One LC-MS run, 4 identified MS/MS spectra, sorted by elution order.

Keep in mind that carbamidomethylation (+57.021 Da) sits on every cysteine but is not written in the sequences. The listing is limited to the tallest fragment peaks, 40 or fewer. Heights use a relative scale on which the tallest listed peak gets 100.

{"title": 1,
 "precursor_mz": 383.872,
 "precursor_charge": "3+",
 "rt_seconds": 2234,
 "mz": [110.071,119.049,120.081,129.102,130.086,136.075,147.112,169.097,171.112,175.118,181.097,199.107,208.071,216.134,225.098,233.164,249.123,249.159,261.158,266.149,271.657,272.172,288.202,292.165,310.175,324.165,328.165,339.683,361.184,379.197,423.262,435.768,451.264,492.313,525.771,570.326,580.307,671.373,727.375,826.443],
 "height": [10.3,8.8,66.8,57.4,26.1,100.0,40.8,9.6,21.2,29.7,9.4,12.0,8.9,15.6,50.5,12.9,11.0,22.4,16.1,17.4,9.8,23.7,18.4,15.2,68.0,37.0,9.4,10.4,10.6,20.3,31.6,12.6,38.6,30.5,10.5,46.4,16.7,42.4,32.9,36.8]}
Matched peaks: {"y1 +R": 175.118, "y2 +I": 288.202, "y3 +Y": 451.264, "y4 +E": 580.307, "y5 +F": 727.375, "y6 +V": 826.443, "y8^2 +SH": 525.771, "b3 +VSH": 324.165, "b2-H2O": 169.097, "H immonium": 110.071, "F immonium": 120.081, "Y immonium": 136.075}
Putative peptide: VSHVFEYIR [confident, 99%]
Share of listed intensity explained: 38%; Precursor neutral mass: 1148.594 Da

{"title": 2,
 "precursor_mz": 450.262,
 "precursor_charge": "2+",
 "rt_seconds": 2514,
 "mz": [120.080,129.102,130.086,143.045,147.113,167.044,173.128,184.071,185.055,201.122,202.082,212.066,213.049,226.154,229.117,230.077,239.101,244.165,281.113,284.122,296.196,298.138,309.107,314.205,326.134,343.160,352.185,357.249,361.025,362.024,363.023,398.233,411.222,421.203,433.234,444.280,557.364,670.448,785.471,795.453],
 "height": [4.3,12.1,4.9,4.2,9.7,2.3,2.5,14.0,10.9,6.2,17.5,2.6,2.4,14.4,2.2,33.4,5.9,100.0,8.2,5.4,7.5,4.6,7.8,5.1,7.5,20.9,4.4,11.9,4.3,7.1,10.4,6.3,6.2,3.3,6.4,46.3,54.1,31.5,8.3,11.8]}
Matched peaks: {"y1 +K": 147.113, "y2 +P": 244.165, "y3 +L": 357.249, "y4 +S": 444.280, "y5 +I": 557.364, "y6 +L": 670.448, "y7 +D": 785.471, "b2 +ND": 230.077, "b3 +L": 343.160, "y1-H2O": 129.102, "y1-NH3": 130.086, "y2-H2O": 226.154, "b2-H2O": 212.066, "b2-NH3": 213.049, "b3-NH3": 326.134, "a2": 202.082, "int(IS-CO)": 173.128, "int(IS)": 201.122, "int(DL)": 229.117, "int(LIS-H2O)": 296.196, "int(LIS)": 314.205}
Putative peptide: NDLISLPK [confident, 99%]
Share of listed intensity explained: 76%; Precursor neutral mass: 898.509 Da

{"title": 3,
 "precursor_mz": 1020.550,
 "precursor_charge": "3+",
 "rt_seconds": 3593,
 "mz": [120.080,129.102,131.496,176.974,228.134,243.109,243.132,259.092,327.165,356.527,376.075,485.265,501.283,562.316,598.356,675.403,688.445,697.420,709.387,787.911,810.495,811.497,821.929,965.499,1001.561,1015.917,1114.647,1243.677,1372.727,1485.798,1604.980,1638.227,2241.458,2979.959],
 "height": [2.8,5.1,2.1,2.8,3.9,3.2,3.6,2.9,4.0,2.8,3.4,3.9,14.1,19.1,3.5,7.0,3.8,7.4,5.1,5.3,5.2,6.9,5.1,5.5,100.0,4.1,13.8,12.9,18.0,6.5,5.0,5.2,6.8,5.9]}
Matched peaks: {"y5": 562.316, "y6 +I": 675.403, "y9 +PTQ": 1001.561, "y9^2": 501.283, "y10 +L": 1114.647, "y11 +E": 1243.677, "y12 +E": 1372.727, "y13 +I": 1485.798, "b5": 598.356, "b6 +V": 697.420, "b7 +L": 810.495, "b13^2": 787.911, "y1-H2O": 129.102, "int(NL)": 228.134, "int(NQ)": 243.109, "int(LE)": 243.132, "int(EE)": 259.092, "int(PTQ)": 327.165, "F immonium": 120.080}
Putative peptide: LKNLEVLNFFNNQIEELPTQISSLQK [probable, 90%]
Share of listed intensity explained: 78%; Precursor neutral mass: 3058.628 Da

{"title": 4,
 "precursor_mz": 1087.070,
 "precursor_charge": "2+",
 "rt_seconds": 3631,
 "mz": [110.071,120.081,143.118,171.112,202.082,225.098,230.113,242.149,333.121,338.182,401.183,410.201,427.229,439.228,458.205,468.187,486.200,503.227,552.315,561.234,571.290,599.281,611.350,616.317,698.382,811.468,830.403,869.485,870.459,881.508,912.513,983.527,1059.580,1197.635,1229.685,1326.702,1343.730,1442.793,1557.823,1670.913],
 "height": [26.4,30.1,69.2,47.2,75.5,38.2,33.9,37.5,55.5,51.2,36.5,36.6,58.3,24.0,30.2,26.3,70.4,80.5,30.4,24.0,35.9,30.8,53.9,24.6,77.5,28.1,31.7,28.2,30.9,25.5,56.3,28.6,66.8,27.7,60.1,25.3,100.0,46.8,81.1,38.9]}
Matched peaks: {"y5": 611.350, "y6 +S": 698.382, "y7 +L": 811.468, "y8 +T": 912.513, "y9 +F": 1059.580, "y11 +GL": 1229.685, "y12 +N": 1343.730, "y13 +V": 1442.793, "y14 +D": 1557.823, "y15 +L": 1670.913, "b2 +GI": 171.112, "b5 +SNM": 503.227, "b6 +L": 616.317, "b8 +DV": 830.403, "y2-H2O": 242.149, "y12-NH3": 1326.702, "b5-NH3": 486.200, "b6-NH3": 599.281, "a2": 143.118, "int(SN)": 202.082, "int(SH)": 225.098, "int(TQ)": 230.113, "int(SNM)": 333.121, "int(LSH)": 338.182, "int(TLSH)": 439.228, "H immonium": 110.071, "F immonium": 120.081}
Putative peptide: GISNMLDVNGLFTLSHITQL [confident, 99%]
Share of listed intensity explained: 76%; Precursor neutral mass: 2172.125 Da

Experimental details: The sample under study is from Homo sapiens. Method used for fragmentation: HCD.